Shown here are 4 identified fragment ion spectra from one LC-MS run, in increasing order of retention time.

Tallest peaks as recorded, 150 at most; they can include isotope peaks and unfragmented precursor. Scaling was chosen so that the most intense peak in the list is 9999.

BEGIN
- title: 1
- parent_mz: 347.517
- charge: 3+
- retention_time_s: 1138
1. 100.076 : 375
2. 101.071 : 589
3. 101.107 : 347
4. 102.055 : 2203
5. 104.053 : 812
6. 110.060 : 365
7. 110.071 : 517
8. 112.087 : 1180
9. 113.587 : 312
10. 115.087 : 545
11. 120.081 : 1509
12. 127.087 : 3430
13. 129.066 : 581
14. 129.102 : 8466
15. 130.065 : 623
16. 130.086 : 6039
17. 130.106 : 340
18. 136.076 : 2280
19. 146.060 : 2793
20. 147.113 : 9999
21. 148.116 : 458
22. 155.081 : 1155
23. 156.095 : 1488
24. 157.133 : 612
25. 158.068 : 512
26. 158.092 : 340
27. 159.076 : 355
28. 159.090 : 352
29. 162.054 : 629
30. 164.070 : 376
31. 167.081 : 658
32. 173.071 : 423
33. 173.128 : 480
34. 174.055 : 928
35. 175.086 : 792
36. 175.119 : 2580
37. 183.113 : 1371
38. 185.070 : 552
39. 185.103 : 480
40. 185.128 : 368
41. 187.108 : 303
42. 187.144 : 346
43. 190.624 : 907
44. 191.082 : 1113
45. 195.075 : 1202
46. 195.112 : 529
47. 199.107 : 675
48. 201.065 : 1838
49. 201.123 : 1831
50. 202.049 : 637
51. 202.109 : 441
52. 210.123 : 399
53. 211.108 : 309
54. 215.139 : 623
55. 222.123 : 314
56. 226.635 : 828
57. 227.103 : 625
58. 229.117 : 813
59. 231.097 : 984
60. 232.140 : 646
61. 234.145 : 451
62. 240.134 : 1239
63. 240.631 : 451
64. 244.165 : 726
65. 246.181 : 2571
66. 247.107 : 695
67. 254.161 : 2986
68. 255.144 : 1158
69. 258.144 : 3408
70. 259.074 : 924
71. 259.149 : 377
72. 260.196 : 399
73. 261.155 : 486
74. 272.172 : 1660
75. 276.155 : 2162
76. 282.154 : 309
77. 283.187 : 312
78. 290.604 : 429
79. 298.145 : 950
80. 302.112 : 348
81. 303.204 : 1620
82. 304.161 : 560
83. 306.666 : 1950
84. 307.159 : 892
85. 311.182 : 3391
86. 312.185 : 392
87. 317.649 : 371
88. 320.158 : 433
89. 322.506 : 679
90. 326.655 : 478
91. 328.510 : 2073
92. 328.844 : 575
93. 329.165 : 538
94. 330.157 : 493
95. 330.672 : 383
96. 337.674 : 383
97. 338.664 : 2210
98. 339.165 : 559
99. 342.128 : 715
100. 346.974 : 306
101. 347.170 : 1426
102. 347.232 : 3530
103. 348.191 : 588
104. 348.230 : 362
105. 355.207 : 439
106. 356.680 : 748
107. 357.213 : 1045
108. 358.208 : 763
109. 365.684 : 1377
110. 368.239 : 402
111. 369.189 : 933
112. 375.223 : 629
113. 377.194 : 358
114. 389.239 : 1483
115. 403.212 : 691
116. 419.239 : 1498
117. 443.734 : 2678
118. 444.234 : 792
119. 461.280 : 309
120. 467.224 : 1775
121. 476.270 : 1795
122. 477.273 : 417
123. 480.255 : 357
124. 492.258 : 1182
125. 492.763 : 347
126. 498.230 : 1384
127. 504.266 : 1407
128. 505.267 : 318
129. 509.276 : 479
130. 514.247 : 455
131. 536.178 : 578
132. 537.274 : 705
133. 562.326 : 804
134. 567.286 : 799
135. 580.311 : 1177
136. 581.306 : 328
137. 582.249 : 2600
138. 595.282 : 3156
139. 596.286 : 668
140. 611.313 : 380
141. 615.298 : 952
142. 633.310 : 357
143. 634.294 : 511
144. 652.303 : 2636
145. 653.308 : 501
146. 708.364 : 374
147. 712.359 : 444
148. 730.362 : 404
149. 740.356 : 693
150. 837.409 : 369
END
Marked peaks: imm(K) at 101.107, imm(E) at 102.055, imm(R-NH3) at 112.087, a2 at 127.087, y1-H2O at 129.102, y1-NH3 at 130.086, y1-H2O isotope at 130.106, y1 at 147.113, y1 isotope at 148.116, b2 at 155.081, b3 2+ at 156.095, y2-H2O at 258.144, y2-H2O isotope at 259.149, y2 at 276.155, a3 at 283.187, b3 at 311.182, b3 isotope at 312.185, b6-H2O 2+ at 317.649, b6 2+ at 326.655, y8 3+ at 328.510, y8 3+ isotope at 328.844, int PED at 342.128, y6-H2O 2+ at 356.680, y6 2+ at 365.684, y3 at 389.239, y7 2+ at 443.734, y7 2+ isotope at 444.234, int PRPE at 480.255, y8 2+ at 492.258, y8 2+ isotope at 492.763, int RPED at 498.230, y4 at 504.266, y4 isotope at 505.267, b5 at 537.274, int PRPED at 595.282, int PRPED isotope at 596.286, y5-H2O at 615.298, y5 at 633.310, b6-H2O at 634.294, b6 at 652.303, b6 isotope at 653.308, int PRPEDI at 708.364, y6 at 730.362
Peptide call: GPRPEDIEK (confidence 99%)

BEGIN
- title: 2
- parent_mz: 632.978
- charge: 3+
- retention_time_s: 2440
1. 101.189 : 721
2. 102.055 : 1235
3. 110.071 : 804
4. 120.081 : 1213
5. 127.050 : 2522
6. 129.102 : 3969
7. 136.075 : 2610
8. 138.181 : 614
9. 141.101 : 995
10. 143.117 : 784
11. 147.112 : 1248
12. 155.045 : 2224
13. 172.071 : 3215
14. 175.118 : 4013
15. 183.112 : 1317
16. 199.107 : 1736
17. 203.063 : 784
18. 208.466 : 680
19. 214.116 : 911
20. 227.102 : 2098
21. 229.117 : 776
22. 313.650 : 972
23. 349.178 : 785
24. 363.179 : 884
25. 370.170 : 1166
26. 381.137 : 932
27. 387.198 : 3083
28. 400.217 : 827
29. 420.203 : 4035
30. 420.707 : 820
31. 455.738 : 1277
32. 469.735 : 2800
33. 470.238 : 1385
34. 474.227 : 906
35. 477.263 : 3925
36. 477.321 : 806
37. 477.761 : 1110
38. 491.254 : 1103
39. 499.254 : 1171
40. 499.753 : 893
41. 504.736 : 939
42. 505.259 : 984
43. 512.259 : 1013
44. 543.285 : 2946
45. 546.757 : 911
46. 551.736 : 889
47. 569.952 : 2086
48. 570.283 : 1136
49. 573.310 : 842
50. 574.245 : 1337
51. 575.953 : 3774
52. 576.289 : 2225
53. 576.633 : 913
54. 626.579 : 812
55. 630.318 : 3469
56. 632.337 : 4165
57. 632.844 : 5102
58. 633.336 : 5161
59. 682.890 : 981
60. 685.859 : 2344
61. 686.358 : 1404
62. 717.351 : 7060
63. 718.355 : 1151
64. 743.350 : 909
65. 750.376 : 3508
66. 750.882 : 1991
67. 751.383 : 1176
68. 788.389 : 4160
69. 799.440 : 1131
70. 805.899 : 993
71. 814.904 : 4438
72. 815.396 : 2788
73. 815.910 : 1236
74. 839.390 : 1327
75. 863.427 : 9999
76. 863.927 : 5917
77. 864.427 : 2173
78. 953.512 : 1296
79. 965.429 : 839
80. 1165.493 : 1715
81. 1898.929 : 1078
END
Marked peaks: imm(E) at 102.055, b2-NH3 at 155.045, b2 at 172.071, y1 at 175.118, int PE-CO at 199.107, int VN at 214.116, int PE at 227.102, y3-NH3 at 370.170, b4-NH3 at 381.137, y3 at 387.198, y5 at 543.285, b10-NH3 2+ at 546.757, y16 3+ at 575.953, y16 3+ isotope at 576.289, y6 at 630.318, y13 2+ at 685.859, y13 2+ isotope at 686.358, y7 at 717.351, y7 isotope at 718.355, y14 2+ at 750.376, y14 2+ isotope at 750.882, y14 2+ 2nd isotope at 751.383, y8 at 788.389, y15-H2O 2+ at 805.899, y15 2+ at 814.904, y16 2+ at 863.427, y16 2+ isotope at 863.927, y16 2+ 2nd isotope at 864.427
Peptide call: GNPEENRVNVASSGVPDR (confidence 99%)

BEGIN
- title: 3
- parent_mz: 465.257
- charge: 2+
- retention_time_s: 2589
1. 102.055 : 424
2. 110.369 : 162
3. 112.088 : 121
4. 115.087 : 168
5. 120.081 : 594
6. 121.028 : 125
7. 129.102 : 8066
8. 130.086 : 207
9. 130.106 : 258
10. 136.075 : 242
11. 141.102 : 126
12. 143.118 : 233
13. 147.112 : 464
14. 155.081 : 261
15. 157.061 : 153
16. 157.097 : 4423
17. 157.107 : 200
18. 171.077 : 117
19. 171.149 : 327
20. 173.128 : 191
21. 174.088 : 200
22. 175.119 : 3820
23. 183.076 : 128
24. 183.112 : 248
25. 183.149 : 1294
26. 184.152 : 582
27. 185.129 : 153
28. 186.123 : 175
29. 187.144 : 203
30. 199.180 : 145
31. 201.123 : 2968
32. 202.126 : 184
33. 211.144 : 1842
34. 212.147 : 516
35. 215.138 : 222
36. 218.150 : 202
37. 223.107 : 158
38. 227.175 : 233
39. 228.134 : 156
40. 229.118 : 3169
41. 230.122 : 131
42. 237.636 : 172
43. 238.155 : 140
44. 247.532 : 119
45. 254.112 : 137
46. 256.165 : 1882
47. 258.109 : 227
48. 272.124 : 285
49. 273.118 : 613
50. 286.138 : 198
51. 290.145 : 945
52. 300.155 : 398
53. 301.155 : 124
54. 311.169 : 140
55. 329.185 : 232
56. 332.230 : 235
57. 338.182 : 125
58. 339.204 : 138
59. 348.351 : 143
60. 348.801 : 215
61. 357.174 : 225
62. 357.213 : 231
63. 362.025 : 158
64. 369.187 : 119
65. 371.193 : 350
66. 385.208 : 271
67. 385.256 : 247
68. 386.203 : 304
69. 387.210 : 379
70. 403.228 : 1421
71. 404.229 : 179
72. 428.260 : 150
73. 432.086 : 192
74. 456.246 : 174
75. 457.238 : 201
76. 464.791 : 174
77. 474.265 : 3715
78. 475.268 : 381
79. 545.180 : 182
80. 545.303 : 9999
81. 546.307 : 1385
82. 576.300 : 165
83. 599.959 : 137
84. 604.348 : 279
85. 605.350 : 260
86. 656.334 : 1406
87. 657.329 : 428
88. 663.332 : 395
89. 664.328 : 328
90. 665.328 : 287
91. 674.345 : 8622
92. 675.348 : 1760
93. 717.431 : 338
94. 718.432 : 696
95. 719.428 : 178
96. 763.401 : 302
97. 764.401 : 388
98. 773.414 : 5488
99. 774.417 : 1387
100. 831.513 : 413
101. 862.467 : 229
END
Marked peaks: imm(E) at 102.055, imm(R-NH3) at 112.088, a2 at 129.102, a2 isotope at 130.106, b2 at 157.097, y1-H2O at 157.107, y1 at 175.119, int AI at 185.129, int VE-CO at 201.123, int VE-CO isotope at 202.126, int VE at 229.118, int VE isotope at 230.122, y4 2+ at 237.636, b3-H2O at 238.155, int EAA-H2O at 254.112, b3 at 256.165, int EAA at 272.124, y2-NH3 at 273.118, y2 at 290.145, int VEA at 300.155, a4 at 357.213, int VEAA at 371.193, b4 at 385.208, y3-NH3 at 386.203, y7 2+ at 387.210, y3 at 403.228, y3 isotope at 404.229, b5 at 456.246, y4-NH3 at 457.238, y4 at 474.265, y4 isotope at 475.268, y5 at 545.303, y5 isotope at 546.307, y6-H2O at 656.334, y6 at 674.345, y6 isotope at 675.348, y7 at 773.414, y7 isotope at 774.417
Peptide call: GVVEAAIDR (confidence 99%)

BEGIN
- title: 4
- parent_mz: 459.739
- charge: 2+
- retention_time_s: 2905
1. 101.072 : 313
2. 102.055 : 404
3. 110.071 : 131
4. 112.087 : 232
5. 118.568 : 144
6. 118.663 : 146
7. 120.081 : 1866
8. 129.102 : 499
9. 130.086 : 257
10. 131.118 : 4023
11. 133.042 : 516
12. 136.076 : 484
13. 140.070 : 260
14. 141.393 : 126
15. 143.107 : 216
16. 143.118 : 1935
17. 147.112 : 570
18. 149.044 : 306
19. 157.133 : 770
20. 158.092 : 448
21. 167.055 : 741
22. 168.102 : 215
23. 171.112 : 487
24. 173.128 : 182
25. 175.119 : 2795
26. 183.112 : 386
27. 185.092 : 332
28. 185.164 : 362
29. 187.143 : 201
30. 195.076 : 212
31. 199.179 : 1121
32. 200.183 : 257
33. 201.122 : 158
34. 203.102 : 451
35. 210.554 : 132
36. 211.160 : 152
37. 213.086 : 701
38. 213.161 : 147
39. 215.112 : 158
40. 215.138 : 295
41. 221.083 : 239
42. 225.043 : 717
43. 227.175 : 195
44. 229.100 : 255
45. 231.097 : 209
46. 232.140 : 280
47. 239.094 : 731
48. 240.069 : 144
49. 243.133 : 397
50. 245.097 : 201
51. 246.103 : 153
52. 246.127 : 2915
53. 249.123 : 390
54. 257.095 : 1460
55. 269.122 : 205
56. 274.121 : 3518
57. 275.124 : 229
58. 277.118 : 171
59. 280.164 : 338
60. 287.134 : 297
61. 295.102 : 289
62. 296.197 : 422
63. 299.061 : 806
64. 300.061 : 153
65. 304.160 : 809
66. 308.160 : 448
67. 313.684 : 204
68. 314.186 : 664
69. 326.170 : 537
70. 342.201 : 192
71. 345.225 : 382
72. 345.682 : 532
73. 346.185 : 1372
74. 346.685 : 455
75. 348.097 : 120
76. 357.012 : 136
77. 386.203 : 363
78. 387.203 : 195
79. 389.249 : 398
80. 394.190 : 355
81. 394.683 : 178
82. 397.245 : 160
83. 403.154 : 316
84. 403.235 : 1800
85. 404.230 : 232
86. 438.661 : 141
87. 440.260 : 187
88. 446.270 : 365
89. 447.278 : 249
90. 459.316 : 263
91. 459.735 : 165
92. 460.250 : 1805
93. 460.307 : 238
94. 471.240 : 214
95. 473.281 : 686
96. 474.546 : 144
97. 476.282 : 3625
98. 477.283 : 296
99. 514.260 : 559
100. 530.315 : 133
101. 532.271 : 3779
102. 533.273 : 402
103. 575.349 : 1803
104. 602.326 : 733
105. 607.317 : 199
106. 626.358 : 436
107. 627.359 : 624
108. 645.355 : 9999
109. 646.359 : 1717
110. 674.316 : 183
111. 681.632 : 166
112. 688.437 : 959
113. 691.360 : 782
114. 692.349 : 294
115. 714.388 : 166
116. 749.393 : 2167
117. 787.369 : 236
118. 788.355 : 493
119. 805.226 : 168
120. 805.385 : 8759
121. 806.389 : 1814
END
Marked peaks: imm(E) at 102.055, imm(R-NH3) at 112.087, imm(C(cam)) at 133.042, y1-NH3 at 158.092, y1 at 175.119, int LE-CO at 215.138, int LE at 243.133, a2 at 246.127, b2 at 274.121, b2 isotope at 275.124, y2-NH3 at 287.134, y2 at 304.160, int LEV at 342.201, y3-NH3 at 386.203, y3-NH3 isotope at 387.203, y6-H2O 2+ at 394.190, y6-NH3 2+ at 394.683, prec 2+ at 459.735, y4-H2O at 514.260, y4 at 532.271, y4 isotope at 533.273, y5 at 645.355, y5 isotope at 646.359, y6-H2O at 787.369, y6-NH3 at 788.355, y6 at 805.385, y6 isotope at 806.389
Peptide call: IC[Carbamidomethyl]LEVER (confidence 95%)

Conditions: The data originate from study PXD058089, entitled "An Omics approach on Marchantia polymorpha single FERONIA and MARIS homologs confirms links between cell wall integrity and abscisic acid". Source species: Marchantia polymorpha. Experimental condition: run type: fraction series; material: thallus with rhizoids; pooled conditions: Tak-1, Tak-2, Mpfer-1, Mpmri-1; extract: strong cation exchange fractionation; fraction: SCX fraction 7. Digestion protease: trypsin. Spectra were recorded on Q Exactive Plus using HCD fragmentation.